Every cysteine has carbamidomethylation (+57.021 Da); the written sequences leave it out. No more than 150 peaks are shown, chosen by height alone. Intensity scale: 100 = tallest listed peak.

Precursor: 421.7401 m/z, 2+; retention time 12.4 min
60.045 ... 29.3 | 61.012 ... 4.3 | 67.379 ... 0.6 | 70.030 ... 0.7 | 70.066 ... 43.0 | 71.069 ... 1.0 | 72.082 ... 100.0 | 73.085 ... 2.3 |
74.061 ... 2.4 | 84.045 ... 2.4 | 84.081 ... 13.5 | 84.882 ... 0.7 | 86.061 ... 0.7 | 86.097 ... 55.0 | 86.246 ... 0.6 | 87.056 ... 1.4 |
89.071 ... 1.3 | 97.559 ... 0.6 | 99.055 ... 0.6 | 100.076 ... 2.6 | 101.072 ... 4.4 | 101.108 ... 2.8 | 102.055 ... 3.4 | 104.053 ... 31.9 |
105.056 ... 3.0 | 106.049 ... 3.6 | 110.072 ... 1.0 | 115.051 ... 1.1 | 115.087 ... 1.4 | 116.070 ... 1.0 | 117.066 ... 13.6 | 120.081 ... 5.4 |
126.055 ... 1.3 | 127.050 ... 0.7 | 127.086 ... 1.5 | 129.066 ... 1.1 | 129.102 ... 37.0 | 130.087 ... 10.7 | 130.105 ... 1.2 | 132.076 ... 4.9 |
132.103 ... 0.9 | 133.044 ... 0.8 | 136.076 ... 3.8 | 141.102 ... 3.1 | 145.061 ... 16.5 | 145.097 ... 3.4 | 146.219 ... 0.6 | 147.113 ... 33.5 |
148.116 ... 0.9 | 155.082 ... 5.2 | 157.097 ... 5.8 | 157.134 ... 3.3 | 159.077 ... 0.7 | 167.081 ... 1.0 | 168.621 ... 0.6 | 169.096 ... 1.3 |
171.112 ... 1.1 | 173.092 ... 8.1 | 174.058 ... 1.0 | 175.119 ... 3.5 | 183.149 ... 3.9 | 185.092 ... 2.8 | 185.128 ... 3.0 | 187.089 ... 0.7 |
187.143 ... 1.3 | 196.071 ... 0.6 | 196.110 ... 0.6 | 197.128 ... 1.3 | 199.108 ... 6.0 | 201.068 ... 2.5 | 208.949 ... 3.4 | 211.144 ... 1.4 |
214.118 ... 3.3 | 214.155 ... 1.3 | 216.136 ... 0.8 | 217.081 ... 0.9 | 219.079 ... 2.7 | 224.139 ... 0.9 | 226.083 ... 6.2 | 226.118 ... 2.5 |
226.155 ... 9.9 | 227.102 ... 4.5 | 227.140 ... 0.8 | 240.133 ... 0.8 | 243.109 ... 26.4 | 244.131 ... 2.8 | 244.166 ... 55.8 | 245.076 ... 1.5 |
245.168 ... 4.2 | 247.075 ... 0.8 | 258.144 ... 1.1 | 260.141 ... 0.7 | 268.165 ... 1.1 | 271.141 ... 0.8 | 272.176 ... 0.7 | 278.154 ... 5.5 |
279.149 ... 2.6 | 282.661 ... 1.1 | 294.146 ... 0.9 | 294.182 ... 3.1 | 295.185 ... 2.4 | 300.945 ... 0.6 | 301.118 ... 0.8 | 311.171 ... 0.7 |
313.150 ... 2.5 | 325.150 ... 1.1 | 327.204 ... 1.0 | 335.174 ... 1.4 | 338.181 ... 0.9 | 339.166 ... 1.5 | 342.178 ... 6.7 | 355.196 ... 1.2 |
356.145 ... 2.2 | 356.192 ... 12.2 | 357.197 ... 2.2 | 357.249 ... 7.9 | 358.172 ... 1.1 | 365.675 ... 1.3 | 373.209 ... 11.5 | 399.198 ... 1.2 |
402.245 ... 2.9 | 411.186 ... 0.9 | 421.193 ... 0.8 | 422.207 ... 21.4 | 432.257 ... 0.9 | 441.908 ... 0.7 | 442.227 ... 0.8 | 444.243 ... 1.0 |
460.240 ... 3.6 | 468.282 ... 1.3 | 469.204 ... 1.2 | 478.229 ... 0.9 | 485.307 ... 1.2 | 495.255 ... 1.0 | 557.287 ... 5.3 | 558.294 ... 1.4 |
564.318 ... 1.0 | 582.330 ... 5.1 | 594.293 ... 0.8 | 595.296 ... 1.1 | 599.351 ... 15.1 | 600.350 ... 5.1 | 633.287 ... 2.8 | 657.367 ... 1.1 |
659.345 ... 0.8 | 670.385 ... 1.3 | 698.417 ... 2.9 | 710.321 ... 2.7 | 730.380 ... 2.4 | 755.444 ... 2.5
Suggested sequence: SGVNQLPK 99%
Mods: none; Calculated mass: 841.4658 Da; Mass error: -0.1 ppm; Explained intensity: 68%; Bond coverage: 7 of 7; Protein match: Secretogranin-2 (SCG2, A0ABI7XXW6); Residues: 536-543; Species: Felis catus
Explained peaks: 147.113: y1 | 244.166: y2 | 357.249: y3 | 485.307: y4 | 599.351: y5 | 698.417: y6 | 755.444: y7 | 145.061: b2 | 244.131: b3 | 358.172: b4 | 129.102: y1-H2O | 130.087: y1-NH3 | 226.155: y2-H2O | 227.140: y2-NH3 | 468.282: y4-NH3 | 582.330: y5-NH3 | 127.050: b2-H2O | 226.118: b3-H2O | 469.204: b5-NH3 | 60.045: a1 | 117.066: a2 | 216.136: a3 | 157.097: int GV | 183.149: int LP-CO | 211.144: int LP | 214.118: int VN | 243.109: int NQ | 271.141: int GVN | 342.178: int VNQ | 356.192: int NQL | 399.198: int GVNQ | 70.066: imm. P | 72.082: imm. V | 84.045: imm. Q-NH3 | 84.081: imm. K-NH3 | 86.097: imm. L/I | 87.056: imm. N | 101.072: imm. Q | 101.108: imm. K | 71.069: imm. P 13C | 73.085: imm. V 13C | 130.105: y1-H2O 13C | 148.116: y1 13C | 245.168: y2 13C | 357.197: int NQL 13C | 600.350: y5 13C

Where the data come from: Origin (species): Felis catus. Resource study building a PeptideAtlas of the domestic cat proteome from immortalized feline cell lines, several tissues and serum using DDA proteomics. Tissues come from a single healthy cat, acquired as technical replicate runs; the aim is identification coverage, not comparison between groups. Recorded for this sample: material: brain tissue; health: healthy. Enzyme used for proteolysis: trypsin. Fragmentation by HCD; spectra measured on Q Exactive HF.